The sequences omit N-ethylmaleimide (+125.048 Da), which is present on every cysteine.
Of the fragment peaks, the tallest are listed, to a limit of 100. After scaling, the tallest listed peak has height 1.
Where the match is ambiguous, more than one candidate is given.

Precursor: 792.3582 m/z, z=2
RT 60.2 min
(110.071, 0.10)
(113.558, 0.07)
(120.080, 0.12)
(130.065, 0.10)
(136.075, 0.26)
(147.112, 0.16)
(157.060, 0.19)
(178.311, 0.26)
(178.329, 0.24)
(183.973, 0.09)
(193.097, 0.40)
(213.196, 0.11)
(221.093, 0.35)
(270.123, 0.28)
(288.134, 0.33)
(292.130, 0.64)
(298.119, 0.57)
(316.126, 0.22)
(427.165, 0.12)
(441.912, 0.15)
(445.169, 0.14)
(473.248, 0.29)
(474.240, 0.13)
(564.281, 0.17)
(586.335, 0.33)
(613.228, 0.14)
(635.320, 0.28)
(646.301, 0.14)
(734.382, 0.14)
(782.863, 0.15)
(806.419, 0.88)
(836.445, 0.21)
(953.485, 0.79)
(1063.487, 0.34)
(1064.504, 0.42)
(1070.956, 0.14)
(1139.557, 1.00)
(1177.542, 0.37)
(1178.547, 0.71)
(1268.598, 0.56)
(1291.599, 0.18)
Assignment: EWEGEFGYINRPS
Est. probability: 0.99
Lower-ranked matches: n/a
PTMs: none
Molecular formula: C72H98N18O23
Precursor error: -2.1 ppm
Intensity explained: 56%
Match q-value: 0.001
Assigned peaks:
m/z 473.248: y4
m/z 586.335: y5
m/z 806.419: y7
m/z 953.485: y8
m/z 1139.557: y10
m/z 1268.598: y11
m/z 316.126: b2
m/z 445.169: b3
m/z 1064.504: y9-H2O
m/z 298.119: b2-H2O
m/z 427.165: b3-H2O
m/z 613.228: b5-H2O
m/z 288.134: a2
m/z 193.097: int(GY-CO)
m/z 221.093: int(GY)
m/z 120.080: F immonium
m/z 136.075: Y immonium

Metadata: The study's record names Yarrowia lipolytica and Rhodotorula toruloides. Recorded for this sample: strain: IFO0880; material: cells; method: label-free data-dependent acquisition, Orbitrap Fusion Lumos. Protease: trypsin. Fragmentation: HCD.